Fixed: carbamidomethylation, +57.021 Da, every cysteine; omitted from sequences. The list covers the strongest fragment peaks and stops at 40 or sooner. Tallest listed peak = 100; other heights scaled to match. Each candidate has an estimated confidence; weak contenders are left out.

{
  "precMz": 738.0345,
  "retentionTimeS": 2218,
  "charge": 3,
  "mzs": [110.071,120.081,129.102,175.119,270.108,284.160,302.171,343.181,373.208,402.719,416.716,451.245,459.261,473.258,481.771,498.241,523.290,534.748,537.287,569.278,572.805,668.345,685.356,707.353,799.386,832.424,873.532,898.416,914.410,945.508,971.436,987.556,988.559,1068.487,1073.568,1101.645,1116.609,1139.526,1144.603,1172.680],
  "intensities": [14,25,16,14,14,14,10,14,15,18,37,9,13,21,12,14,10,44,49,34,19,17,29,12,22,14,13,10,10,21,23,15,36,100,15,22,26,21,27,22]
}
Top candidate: FFRPHFLQAPGDMVAHEGR
ID confidence: confident, 99%
Next best: none in contention
Modifications: none; Elemental formula: C101H146N30O25S; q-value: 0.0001; From protein: Myopalladin (MYPN, Q86TC9); Position in protein: 1070-1088; Species: Homo sapiens; Measured neutral mass: 2211.082 Da
Peak identities:
- imm H, 110.071
- imm F, 120.081
- y1, 175.119
- internal-PGD, 270.108
- b5 2+, 343.181
- b6 2+, 416.716
- b3, 451.245
- b7 2+, 473.258
- y4, 498.241
- y10 2+, 534.748
- b8 2+, 537.287
- y5, 569.278
- b9 2+, 572.805
- y6, 668.345
- b5, 685.356
- b12 2+, 707.353
- y7, 799.386
- b6, 832.424
- y8, 914.410
- b7, 945.508
- y9, 971.436
- y10, 1068.487
- b8, 1073.568
- a9, 1116.609
- y11, 1139.526
- b9, 1144.603

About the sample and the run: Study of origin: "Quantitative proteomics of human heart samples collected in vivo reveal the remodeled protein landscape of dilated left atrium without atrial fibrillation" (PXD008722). The sample under study is from Homo sapiens. Conditions of this sample: material: right atrium biopsy; clinical group: mitral valve regurgitation; fraction: 5. Protease: trypsin. Precursors were fragmented using HCD; instrument: Q Exactive.